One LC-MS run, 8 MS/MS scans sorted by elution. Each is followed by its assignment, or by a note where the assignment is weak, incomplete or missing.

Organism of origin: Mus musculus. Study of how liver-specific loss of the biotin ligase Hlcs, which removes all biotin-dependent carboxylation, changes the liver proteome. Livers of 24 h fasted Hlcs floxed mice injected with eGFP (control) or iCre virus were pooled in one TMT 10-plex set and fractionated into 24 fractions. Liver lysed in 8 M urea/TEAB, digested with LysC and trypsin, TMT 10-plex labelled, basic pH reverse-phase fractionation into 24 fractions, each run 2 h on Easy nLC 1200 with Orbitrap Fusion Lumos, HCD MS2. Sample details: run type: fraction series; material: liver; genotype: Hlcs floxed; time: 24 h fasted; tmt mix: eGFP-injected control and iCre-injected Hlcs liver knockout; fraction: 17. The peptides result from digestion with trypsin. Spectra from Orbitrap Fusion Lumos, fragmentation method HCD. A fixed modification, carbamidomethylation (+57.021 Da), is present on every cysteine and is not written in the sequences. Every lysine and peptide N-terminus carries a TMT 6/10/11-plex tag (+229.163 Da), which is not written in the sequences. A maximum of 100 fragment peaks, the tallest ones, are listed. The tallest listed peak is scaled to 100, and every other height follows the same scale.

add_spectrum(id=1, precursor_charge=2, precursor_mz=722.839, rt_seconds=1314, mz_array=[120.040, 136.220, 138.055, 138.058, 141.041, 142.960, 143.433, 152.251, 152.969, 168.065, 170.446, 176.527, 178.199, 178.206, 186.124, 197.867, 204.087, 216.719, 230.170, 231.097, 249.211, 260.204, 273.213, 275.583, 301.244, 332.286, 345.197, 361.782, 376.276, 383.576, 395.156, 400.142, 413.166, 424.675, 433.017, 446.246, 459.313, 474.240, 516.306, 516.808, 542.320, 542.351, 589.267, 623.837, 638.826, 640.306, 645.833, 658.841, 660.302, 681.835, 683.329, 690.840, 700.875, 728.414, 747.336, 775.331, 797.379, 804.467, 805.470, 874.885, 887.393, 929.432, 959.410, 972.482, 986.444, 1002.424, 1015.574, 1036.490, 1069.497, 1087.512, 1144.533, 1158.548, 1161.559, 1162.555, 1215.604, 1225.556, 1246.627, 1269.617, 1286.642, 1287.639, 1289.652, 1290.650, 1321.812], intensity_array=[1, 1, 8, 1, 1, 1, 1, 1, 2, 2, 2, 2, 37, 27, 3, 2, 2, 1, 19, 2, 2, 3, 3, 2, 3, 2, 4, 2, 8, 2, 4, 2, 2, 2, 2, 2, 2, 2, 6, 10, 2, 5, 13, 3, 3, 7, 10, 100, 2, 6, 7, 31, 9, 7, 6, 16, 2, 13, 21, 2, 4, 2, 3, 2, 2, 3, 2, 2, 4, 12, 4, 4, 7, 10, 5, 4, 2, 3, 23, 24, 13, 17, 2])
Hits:
  DEDADM(+15.99)M(+15.99)K [0.90]
Modifications: oxidation on M6 and oxidation on M7
Intensity explained: 18%
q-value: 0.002
Peak annotations: 376.276 [y1], 345.197 [b1], 474.240 [b2], 589.267 [b3], 660.302 [b4], 775.331 [b5], 459.313 [y2-CH4SO], 446.246 [a2], 747.336 [a5], 690.840 [prec-CH4SO++], 230.170 [intact tag]

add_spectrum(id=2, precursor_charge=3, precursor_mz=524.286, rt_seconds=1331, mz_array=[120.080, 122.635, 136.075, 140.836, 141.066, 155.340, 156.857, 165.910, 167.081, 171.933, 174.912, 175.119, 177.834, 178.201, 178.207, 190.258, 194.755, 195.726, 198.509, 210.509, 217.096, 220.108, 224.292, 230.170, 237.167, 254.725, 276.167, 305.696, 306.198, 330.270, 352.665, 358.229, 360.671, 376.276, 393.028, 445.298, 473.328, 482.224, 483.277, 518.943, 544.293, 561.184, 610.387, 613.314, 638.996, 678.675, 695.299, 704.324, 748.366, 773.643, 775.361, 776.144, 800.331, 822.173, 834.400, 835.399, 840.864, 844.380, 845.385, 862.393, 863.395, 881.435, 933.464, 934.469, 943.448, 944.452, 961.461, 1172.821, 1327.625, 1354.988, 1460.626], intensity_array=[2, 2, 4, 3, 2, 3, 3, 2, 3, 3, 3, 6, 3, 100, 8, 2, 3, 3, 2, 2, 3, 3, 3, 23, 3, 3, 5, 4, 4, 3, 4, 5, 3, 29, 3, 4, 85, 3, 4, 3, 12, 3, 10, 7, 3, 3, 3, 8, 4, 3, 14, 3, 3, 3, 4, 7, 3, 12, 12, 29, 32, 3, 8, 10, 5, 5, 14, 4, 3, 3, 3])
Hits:
  QGECASVHPK [0.99]
Modifications: only the fixed ones
Intensity explained: 48%
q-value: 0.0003
Peak annotations: 376.276 [y1], 473.328 [y2], 237.167 [y2++], 610.387 [y3], 305.696 [y3++], 358.229 [b1], 544.293 [b3], 704.324 [b4], 775.361 [b5], 862.393 [b6], 961.461 [b7], 844.380 [b6-H2O], 943.448 [b7-H2O], 834.400 [a6], 933.464 [a7], 230.170 [intact tag], 845.385 [b6-H2O iso1], 944.452 [b7-H2O iso1]

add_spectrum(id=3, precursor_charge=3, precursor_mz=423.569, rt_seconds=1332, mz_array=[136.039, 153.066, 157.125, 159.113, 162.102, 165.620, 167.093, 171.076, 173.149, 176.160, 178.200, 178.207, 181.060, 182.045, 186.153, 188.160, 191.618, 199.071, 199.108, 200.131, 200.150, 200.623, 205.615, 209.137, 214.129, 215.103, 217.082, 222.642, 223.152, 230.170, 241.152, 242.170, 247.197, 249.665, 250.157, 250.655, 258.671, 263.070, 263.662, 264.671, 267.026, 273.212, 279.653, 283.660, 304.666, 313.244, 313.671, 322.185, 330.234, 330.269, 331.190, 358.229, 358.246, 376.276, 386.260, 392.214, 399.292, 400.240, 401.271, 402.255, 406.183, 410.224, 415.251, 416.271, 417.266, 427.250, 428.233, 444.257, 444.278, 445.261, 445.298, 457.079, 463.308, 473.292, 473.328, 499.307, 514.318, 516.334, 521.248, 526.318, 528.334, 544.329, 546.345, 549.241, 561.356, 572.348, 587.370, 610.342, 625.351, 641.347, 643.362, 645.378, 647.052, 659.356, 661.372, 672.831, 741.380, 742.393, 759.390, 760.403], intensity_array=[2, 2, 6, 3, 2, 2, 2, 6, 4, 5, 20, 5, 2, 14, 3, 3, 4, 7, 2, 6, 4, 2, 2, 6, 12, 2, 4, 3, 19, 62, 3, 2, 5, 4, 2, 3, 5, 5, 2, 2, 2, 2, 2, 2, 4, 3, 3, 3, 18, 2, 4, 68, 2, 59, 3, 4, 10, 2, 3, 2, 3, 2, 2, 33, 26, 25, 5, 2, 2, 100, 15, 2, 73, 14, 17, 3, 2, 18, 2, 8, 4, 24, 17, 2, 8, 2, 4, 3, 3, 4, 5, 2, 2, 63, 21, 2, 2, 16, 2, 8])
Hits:
  QSVDM(+15.99)SK [0.99]
Modifications: oxidation on M5
Intensity explained: 66%
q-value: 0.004
Peak annotations: 376.276 [y1], 463.308 [y2], 610.342 [y3], 358.229 [b1], 445.261 [b2], 544.329 [b3], 659.356 [b4], 445.298 [y2-H2O], 223.152 [y2-H2O++], 546.345 [y3-CH4SO], 661.372 [y4-CH4SO], 427.250 [b2-H2O], 428.233 [b2-NH3], 526.318 [b3-H2O], 641.347 [b4-H2O], 742.393 [b5-CH4SO], 330.234 [a1], 417.266 [a2], 516.334 [a3], 215.103 [VD internal], 263.070 [DM(+15.99) internal], 230.170 [intact tag]

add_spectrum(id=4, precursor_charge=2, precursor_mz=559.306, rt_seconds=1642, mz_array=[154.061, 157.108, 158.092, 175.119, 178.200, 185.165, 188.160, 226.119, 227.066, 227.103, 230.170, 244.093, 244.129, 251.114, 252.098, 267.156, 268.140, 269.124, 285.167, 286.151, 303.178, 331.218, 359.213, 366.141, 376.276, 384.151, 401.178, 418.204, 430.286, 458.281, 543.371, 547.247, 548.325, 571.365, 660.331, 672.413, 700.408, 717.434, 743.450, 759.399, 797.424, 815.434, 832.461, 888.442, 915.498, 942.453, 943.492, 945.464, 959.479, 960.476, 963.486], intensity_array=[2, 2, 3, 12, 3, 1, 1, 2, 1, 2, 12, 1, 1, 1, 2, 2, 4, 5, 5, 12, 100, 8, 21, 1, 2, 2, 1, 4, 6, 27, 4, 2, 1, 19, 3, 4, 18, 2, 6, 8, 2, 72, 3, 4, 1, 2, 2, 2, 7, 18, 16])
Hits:
  EVIEDQR [0.50]
  EVLEDQR [0.50]
I/L variants: identical fragment masses.
Peak annotations, taking the likeliest candidate: 175.119 [y1], 303.178 [y2], 418.204 [y3], 547.247 [y4], 660.331 [y5], 759.399 [y6], 359.213 [b1], 458.281 [b2], 571.365 [b3], 700.408 [b4], 815.434 [b5], 943.492 [b6], 157.108 [y1-H2O], 158.092 [y1-NH3], 285.167 [y2-H2O], 286.151 [y2-NH3], 401.178 [y3-NH3], 797.424 [b5-H2O], 331.218 [a1], 430.286 [a2], 543.371 [a3], 672.413 [a4], 915.498 [a6], 244.093 [DQ internal], 230.170 [intact tag]

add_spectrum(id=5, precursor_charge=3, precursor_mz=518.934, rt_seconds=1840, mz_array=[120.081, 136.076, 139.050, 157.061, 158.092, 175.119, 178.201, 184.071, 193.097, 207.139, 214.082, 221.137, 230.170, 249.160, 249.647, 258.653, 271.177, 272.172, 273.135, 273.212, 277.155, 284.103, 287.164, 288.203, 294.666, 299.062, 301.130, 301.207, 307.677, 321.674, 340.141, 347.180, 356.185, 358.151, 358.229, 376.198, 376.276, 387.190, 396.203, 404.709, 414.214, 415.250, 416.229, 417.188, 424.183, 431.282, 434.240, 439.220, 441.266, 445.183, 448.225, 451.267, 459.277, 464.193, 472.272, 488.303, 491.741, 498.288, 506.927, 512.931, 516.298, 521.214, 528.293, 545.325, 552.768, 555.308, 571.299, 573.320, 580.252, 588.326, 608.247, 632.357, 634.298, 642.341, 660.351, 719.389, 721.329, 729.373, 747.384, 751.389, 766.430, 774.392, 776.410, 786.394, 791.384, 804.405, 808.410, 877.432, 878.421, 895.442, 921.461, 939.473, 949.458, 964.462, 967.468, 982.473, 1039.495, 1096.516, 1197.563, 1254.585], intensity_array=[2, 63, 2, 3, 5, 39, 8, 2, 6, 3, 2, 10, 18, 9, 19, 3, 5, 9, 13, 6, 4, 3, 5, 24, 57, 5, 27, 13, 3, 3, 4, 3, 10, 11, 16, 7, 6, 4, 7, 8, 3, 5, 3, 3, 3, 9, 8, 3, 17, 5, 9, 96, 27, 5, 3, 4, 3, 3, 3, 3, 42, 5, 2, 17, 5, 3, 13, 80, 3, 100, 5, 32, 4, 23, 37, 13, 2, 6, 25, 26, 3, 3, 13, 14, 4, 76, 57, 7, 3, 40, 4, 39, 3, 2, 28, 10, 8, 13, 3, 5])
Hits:
  AGTGGSSGYHYLR [0.99]
Modifications: only the fixed ones
Intensity explained: 89%
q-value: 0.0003
Peak annotations: 175.119 [y1], 288.203 [y2], 451.267 [y3], 588.326 [y4], 294.666 [y4++], 751.389 [y5], 376.198 [y5++], 808.410 [y6], 404.709 [y6++], 895.442 [y7], 448.225 [y7++], 982.473 [y8], 491.741 [y8++], 1039.495 [y9], 1096.516 [y10], 1197.563 [y11], 1254.585 [y12], 301.207 [b1], 358.229 [b2], 459.277 [b3], 516.298 [b4], 573.320 [b5], 660.351 [b6], 747.384 [b7], 804.405 [b8], 967.468 [b9], 552.768 [b10++], 634.298 [b11++], 158.092 [y1-NH3], 271.177 [y2-NH3], 434.240 [y3-NH3], 571.299 [y4-NH3], 791.384 [y6-NH3], 877.432 [y7-H2O], 878.421 [y7-NH3], 439.220 [y7-H2O++], 964.462 [y8-H2O], 441.266 [b3-H2O], 498.288 [b4-H2O], 555.308 [b5-H2O], 642.341 [b6-H2O], 729.373 [b7-H2O], 786.394 [b8-H2O], 949.458 [b9-H2O], 273.212 [a1], 431.282 [a3], 488.303 [a4], 545.325 [a5], 632.357 [a6], 719.389 [a7], 776.410 [a8], 939.473 [a9], 512.931 [prec-H2O+++], 249.160 [YL-CO internal], 273.135 [YH-CO internal], 277.155 [YL internal], 301.130 [YH internal], 358.151 [GYH internal], 414.214 [HYL internal], 445.183 [SGYH internal], 464.193 [YHY internal], 521.214 [GYHY internal], 136.076 [immonium Y], 230.170 [intact tag]

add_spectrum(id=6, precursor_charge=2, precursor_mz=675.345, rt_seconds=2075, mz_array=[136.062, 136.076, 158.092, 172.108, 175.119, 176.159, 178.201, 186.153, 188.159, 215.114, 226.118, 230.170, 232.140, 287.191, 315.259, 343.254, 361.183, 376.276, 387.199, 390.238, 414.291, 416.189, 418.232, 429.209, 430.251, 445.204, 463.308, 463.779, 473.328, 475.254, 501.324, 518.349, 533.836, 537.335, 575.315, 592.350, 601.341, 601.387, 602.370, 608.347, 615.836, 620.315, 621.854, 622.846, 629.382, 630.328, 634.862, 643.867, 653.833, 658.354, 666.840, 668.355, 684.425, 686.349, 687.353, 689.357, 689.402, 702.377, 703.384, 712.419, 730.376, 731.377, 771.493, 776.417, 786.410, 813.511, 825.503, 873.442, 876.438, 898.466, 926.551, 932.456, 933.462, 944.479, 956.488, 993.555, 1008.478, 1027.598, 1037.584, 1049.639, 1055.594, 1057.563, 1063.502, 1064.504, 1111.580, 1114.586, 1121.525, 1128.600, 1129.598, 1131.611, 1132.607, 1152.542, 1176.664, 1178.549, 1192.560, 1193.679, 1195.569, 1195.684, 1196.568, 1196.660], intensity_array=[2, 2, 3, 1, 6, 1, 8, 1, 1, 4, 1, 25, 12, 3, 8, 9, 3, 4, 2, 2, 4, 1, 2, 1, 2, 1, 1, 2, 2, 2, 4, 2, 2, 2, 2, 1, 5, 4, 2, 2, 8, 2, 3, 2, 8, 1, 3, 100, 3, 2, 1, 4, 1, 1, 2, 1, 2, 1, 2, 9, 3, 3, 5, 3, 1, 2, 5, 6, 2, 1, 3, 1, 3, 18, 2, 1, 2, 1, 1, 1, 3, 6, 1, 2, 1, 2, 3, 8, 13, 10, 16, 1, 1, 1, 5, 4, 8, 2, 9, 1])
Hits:
  GMGPGTPAGYGR [0.90]
Modifications: only the fixed ones
Intensity explained: 16%
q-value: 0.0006
Peak annotations: 175.119 [y1], 232.140 [y2], 620.315 [y6], 361.183 [y7++], 932.456 [y10], 1063.502 [y11], 287.191 [b1], 418.232 [b2], 475.254 [b3], 730.376 [b6], 898.466 [b8], 158.092 [y1-NH3], 215.114 [y2-NH3], 390.238 [a2], 702.377 [a6], 136.076 [immonium Y], 230.170 [intact tag]
Further peaks fit a co-eluting peptide: IASQM(+15.99)ITEGR [z=2] - 414.291 [b2], 501.324 [b3], 575.315 [y5], 629.382 [b4], 776.417 [b5], 1008.478 [y9]

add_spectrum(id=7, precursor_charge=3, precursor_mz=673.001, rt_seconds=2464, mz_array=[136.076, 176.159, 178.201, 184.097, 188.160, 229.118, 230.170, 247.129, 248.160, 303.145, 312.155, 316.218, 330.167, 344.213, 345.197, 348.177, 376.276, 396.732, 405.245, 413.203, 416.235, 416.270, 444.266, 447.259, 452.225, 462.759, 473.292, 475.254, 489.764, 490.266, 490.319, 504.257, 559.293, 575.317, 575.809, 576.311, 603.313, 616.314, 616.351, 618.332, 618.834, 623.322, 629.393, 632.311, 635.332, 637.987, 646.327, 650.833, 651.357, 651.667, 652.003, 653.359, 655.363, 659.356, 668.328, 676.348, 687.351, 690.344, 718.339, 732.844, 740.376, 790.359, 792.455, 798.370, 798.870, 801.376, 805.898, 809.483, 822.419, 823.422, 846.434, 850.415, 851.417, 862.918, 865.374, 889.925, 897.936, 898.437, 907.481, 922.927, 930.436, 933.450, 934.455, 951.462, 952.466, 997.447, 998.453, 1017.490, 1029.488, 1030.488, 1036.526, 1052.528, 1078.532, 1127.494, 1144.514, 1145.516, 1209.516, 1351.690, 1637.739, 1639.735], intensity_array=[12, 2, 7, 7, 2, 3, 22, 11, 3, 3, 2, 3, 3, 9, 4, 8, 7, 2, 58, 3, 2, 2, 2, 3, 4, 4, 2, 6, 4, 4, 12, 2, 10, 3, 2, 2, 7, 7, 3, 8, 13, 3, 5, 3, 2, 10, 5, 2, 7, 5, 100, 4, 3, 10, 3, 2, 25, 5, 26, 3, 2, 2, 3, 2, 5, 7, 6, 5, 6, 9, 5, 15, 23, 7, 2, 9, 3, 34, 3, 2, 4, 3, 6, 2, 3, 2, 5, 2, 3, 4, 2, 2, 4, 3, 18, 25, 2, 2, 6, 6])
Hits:
  NMQDM(+15.99)VEDYRNK [0.99]
Modifications: oxidation on M5
Intensity explained: 35%
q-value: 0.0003
Peak annotations: 376.276 [y1], 490.319 [y2], 809.483 [y4], 405.245 [y4++], 462.759 [y5++], 344.213 [b1], 475.254 [b2], 603.313 [b3], 718.339 [b4], 865.374 [b5], 473.292 [y2-NH3], 629.393 [y3-NH3], 792.455 [y4-NH3], 396.732 [y4-NH3++], 907.481 [y5-NH3], 1036.526 [y6-NH3], 801.376 [b5-CH4SO], 1029.488 [b7-CH4SO], 1144.514 [b8-CH4SO], 316.218 [a1], 447.259 [a2], 575.317 [a3], 690.344 [a4], 651.667 [prec-CH4SO+++], 136.076 [immonium Y], 230.170 [intact tag], 1145.516 [b8-CH4SO iso1]

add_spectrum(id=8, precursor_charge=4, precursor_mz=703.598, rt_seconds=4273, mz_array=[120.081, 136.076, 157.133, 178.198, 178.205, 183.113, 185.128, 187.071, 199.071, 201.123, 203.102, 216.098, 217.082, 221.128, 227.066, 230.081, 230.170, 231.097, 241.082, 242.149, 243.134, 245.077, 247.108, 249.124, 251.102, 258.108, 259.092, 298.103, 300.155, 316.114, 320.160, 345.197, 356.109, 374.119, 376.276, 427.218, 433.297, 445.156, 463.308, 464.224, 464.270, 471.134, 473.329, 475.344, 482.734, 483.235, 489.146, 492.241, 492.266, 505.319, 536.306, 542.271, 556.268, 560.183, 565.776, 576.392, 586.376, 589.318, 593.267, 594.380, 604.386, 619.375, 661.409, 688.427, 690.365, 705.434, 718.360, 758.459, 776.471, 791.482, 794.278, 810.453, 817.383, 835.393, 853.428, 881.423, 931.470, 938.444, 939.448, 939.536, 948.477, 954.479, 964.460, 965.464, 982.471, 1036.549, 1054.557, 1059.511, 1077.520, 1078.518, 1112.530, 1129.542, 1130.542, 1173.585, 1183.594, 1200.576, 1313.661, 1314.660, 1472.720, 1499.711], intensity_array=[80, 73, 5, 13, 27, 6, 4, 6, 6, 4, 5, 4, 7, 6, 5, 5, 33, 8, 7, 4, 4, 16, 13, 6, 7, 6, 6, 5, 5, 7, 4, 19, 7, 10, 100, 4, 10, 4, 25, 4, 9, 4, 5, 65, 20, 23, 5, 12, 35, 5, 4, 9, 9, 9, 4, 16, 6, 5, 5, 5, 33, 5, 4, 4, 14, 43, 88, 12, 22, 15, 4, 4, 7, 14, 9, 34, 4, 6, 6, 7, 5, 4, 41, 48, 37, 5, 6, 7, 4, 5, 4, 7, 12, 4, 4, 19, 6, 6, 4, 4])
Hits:
  DFPEYTFAIADEEDYATEVK [0.99]
Modifications: only the fixed ones
Intensity explained: 72%
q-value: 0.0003
Peak annotations: 376.276 [y1], 475.344 [y2], 604.386 [y3], 705.434 [y4], 776.471 [y5], 939.536 [y6], 1054.557 [y7], 1183.594 [y8], 345.197 [b1], 492.266 [b2], 589.318 [b3], 718.360 [b4], 881.423 [b5], 982.471 [b6], 1129.542 [b7], 1200.576 [b8], 1313.661 [b9], 586.376 [y3-H2O], 758.459 [y5-H2O], 1036.549 [y7-H2O], 964.460 [b6-H2O], 464.270 [a2], 690.365 [a4], 853.428 [a5], 954.479 [a6], 157.133 [AI-CO internal], 185.128 [AI internal], 187.071 [AD internal], 203.102 [TE-CO internal], 217.082 [DE-CO internal], 221.128 [TF-CO internal], 227.066 [DE-H2O internal], 231.097 [TE internal], 241.082 [EE-H2O internal], 245.077 [DE internal], 249.124 [TF internal], 259.092 [EE internal], 298.103 [ADE-H2O internal], 300.155 [IAD internal], 316.114 [ADE internal], 320.160 [TFA internal], 356.109 [DEE-H2O internal], 374.119 [DEE internal], 445.156 [ADEE internal], 489.146 [DEED internal], 120.081 [immonium F], 136.076 [immonium Y], 230.170 [intact tag], 965.464 [b6-H2O iso1], 1314.660 [b9 iso1]